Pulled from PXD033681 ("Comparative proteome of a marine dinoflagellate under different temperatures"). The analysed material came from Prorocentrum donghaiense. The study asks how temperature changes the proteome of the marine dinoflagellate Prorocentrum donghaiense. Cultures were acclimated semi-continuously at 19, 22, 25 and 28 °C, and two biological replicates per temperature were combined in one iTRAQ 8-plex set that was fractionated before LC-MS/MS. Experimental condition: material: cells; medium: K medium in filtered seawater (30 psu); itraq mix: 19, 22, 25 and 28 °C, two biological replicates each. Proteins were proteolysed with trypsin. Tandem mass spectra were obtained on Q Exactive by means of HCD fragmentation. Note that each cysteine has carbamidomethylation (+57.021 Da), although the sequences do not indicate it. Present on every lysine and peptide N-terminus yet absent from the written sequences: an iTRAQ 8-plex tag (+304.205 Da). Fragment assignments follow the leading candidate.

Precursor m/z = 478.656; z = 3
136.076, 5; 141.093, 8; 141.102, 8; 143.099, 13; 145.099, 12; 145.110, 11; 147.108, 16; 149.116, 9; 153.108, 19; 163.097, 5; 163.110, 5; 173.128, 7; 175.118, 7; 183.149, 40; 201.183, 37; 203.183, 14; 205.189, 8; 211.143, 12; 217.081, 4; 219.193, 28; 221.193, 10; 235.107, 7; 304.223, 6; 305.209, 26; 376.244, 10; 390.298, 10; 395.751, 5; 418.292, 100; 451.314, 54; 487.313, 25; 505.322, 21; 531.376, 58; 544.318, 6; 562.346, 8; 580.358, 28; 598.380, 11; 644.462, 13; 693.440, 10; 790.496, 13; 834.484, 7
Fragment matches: 183.149 internal IP-CO; 211.143 internal IP; 305.209 cleaved tag; 390.298 a1; 395.751 y4²⁺; 418.292 b1; 451.314 y1; 531.376 b2; 562.346 y2-H2O; 580.358 y2; 644.462 b3; 693.440 y3; 790.496 y4
Matches: {"IIIPIEK": 0.99}
Modifications: only the fixed ones; Molecular formula: C54[13C]14H120N14[15N]2O16; Intensity explained: 54%; Backbone bonds with an ion: 6 of 6; Neutral mass: 1432.946 Da; Stretches of unproven order: none